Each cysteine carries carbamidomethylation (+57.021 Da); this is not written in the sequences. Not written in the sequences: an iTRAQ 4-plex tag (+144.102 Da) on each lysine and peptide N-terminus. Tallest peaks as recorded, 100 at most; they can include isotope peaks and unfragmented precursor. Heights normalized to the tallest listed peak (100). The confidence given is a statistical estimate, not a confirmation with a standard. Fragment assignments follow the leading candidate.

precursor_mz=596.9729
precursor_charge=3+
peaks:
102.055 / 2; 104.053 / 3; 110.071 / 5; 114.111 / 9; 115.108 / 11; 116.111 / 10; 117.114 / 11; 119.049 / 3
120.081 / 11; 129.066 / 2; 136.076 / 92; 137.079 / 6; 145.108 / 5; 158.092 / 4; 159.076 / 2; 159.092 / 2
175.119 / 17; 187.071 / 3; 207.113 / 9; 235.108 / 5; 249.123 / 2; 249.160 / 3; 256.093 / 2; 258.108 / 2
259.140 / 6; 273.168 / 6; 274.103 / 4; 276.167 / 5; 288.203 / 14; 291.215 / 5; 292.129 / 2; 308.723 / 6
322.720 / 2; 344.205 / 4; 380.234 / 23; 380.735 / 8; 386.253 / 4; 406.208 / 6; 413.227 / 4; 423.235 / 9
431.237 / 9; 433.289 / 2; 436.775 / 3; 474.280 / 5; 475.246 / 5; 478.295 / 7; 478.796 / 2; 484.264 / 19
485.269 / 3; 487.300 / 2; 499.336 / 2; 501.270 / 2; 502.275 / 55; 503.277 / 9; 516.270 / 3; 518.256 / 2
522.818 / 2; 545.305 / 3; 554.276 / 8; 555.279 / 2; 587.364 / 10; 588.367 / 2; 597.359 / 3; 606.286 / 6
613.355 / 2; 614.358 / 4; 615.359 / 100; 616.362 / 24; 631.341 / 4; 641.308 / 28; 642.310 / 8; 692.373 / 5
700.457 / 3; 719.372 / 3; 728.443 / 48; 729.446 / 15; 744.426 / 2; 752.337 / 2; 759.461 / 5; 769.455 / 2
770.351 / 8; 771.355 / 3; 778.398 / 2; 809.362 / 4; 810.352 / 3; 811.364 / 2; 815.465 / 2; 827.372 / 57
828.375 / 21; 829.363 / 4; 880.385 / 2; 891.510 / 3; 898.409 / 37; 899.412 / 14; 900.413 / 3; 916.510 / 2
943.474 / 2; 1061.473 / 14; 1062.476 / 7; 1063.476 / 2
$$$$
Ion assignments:
| m/z | ion |
|---|---|
| 615.359 | b5 |
| 136.076 | imm(Y) |
| 827.372 | y7 |
| 502.275 | b4 |
| 728.443 | b6 |
| 898.409 | y8 |
| 641.308 | y5 |
| 616.362 | b5 M+1 |
| 828.375 | y7 M+1 |
| 484.264 | b4-H2O |
| 175.119 | y1 |
| 729.446 | b6 M+1 |
| 899.412 | y8 M+1 |
| 1061.473 | y9 |
| 117.114 | reporter |
| 115.108 | reporter |
| 120.081 | imm(F) |
| 116.111 | reporter |
| 587.364 | a5 |
| 114.111 | reporter |
| 423.235 | y3 |
| 503.277 | b4 M+1 |
| 207.113 | int(YA-CO) |
| 431.237 | b3 |
| 554.276 | y4 |
| 770.351 | y6 |
| 642.310 | y5 M+1 |
| 1062.476 | y9 M+1 |
| 259.140 | y2-NH3 |
| 273.168 | b1 |
| 406.208 | y3-NH3 |
| 137.079 | imm(Y) M+1 |
| 235.108 | int(YA) |
| 474.280 | a4 |
| 276.167 | y2 |
| 145.108 | cleaved tag |
| 413.227 | b3-H2O |
| 809.362 | y7-H2O |
| 274.103 | int(GES) |
| 344.205 | b2 |
| 158.092 | y1-NH3 |
| 485.269 | b4-H2O M+1 |
| 187.071 | int(GE) |
| 771.355 | y6 M+1 |
| 900.413 | y8 M+2 |
| 891.510 | b7 |
| 810.352 | y7-NH3 |
| 104.053 | imm(M) |
| 555.279 | y4 M+1 |
| 102.055 | imm(E) |
| 249.123 | int(FT) |
| 752.337 | y6-H2O |
| 256.093 | int(GES-H2O) |
| 1063.476 | y9 M+2 |
| 159.076 | int(AS) |
| 588.367 | a5 M+1 |
| 129.066 | int(AG) |
| 292.129 | int(YAG) |
| 258.108 | int(AGE) |
Suggested sequence: QASALLYAGESMFTR (confident)
Monoisotopic mass: 1787.8998 Da
Precursor error: -1.6 ppm
Backbone bonds with an ion: 14 of 14
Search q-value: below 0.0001
Protein match: Epididymis-specific alpha-mannosidase (Man2b2, O54782)
Species: Mus musculus

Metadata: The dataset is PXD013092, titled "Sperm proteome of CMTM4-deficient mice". Sample species: Mus musculus. Experimental condition: material: sperm; itraq mix: Cmtm4 knockout and wild type. The digesting enzyme was trypsin. Data were collected on Q Exactive.